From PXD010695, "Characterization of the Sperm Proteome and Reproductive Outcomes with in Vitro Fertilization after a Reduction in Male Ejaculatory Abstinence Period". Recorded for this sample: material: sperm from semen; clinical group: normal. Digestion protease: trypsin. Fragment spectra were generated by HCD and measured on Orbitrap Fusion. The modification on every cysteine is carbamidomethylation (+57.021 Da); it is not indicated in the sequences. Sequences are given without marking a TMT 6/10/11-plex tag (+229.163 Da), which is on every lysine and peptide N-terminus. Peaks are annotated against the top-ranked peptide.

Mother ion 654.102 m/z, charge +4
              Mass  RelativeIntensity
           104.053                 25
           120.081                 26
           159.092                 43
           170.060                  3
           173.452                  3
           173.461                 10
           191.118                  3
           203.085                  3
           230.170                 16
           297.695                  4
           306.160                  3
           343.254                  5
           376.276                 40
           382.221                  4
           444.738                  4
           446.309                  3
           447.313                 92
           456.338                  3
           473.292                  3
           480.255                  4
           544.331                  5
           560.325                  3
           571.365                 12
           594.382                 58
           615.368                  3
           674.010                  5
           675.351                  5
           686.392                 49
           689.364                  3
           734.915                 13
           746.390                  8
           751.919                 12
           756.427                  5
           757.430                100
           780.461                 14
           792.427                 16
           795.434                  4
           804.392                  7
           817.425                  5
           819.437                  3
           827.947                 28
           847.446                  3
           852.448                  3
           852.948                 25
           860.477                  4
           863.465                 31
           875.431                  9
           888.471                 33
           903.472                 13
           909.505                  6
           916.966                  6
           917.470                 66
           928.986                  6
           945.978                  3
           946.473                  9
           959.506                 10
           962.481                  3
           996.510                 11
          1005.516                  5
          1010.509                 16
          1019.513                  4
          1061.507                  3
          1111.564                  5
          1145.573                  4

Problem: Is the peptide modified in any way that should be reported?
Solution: None to report.

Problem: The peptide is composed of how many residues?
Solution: The peptide has 17 residues.

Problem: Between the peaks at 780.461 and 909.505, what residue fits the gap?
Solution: That is a gap of 129.044, so it matches glutamate (E) (residue mass 129.043).

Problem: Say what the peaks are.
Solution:
y1 +K: 376.276
y2 +A: 447.313
y3 +F: 594.382
y3++: 297.695
y4 +W: 780.461
y5 +E: 909.505
y7 +SD: 1111.564
y8++ +K: 734.915
y9++ +D: 792.427
y10++ +A: 827.947
y11++ +A: 863.465
y12++ +M: 928.986
b1 +L: 343.254
b2 +L: 456.338
b3 +D: 571.365
b4 +D: 686.392
b5 +A: 757.430
b6 +M: 888.471
b7 +A: 959.506
b9 +AD: 1145.573
b10++ +K: 751.919
b11++ +S: 795.434
b12++ +D: 852.948
b13++ +E: 917.470
b14++ +W: 1010.509
y4-NH3++: 382.221
y10-NH3++: 819.437
a6: 860.477
int AM: 203.085
int DK: 473.292
int ADK: 544.331
int DKS: 560.325
int AADK: 615.368
int DKSD: 675.351
int KSDE: 689.364
M immonium: 104.053
F immonium: 120.081
W immonium: 159.092
intact tag: 230.170

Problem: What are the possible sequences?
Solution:
  LLDDAMAADKSDEWFAK, probability 0.99